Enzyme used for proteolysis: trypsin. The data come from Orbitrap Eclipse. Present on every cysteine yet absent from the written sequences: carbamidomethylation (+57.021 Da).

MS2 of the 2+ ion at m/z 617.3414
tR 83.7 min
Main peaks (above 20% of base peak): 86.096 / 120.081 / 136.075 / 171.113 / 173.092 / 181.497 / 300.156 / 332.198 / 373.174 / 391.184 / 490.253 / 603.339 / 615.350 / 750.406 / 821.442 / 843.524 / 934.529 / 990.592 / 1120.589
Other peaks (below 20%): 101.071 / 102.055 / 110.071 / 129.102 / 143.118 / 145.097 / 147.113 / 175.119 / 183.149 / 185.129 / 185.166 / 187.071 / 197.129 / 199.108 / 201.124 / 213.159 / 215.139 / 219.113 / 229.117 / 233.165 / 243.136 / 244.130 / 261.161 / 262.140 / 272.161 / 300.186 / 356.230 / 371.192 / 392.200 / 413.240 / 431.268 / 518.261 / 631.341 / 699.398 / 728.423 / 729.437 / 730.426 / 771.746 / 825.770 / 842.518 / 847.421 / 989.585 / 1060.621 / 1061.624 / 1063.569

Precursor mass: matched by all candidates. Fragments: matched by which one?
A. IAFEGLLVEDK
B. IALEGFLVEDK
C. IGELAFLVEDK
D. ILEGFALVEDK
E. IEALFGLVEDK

Option C. For the b and y ions, the match counts are 10 for A, 9 for B, 14 for C, 9 for D and 8 for E.

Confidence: 0.99
What each peak is: 147.113 is y(1); 262.140 is y(2); 391.184 is y(3); 490.253 is y(4); 603.339 is y(5); 750.406 is y(6); 821.442 is y(7); 934.529 is y(8); 1063.569 is y(9); 1120.589 is y(10); 171.113 is b(2); 300.156 is b(3); 413.240 is b(4); 631.341 is b(6); 129.102 is y(1)-H2O; 244.130 is y(2)-H2O; 373.174 is y(3)-H2O; 143.118 is a(2); 272.161 is a(3); 185.129 is int(LA); 185.166 is int(LV-CO); 187.071 is int(GE); 201.124 is int(VE-CO); 213.159 is int(LV); 215.139 is int(EL-CO); 219.113 is int(AF); 229.117 is int(VE); 233.165 is int(FL-CO); 243.136 is int(EL); 261.161 is int(FL); 332.198 is int(LAF); 371.192 is int(GELA); 431.268 is int(AFLV); 86.096 is L/I immonium; 102.055 is E immonium; 120.081 is F immonium